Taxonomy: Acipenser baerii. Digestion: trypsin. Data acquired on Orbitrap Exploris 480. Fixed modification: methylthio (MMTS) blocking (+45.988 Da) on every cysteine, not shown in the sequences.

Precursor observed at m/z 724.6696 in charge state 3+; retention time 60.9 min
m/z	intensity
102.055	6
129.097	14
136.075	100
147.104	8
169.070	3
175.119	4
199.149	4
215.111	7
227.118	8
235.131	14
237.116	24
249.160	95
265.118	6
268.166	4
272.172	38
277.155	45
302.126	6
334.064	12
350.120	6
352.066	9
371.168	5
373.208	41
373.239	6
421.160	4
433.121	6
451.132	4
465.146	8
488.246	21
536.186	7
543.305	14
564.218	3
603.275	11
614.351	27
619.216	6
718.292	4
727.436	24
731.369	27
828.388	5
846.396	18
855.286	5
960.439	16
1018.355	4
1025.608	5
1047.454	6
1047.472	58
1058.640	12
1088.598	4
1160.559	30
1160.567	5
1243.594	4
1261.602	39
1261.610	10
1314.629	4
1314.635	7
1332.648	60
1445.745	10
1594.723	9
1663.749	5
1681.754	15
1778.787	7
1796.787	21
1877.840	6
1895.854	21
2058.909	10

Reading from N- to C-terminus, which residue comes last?
Arginine [R].

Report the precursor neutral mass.
The value is 2170.987 Da, the product of (m/z − 1.00728) and 3.

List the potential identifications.
LYVDSCIATLSDNKDSEPR
Probability: 0.99

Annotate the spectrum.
{"136.075": "immonium Y", "249.160": "a2", "1332.648": "y12", "1047.472": "y9", "277.155": "b2", "373.208": "internal-ATLS", "1261.602": "y11", "272.172": "y2", "1160.559": "y10", "731.369": "y6", "1895.854": "y17", "1796.787": "y16", "488.246": "y4", "960.439": "y8", "1681.754": "y15", "603.275": "y5", "2058.909": "y18", "1594.723": "y14", "352.066": "internal-DSC", "465.146": "internal-DSCI", "102.055": "immonium E", "350.120": "internal-SCI", "1877.840": "y17-H2O", "828.388": "y7-NH3", "1663.749": "y15-H2O", "1314.629": "y12-H2O", "175.119": "y1", "451.132": "internal-VDSC", "1243.594": "y11-H2O", "421.160": "internal-SCIA"}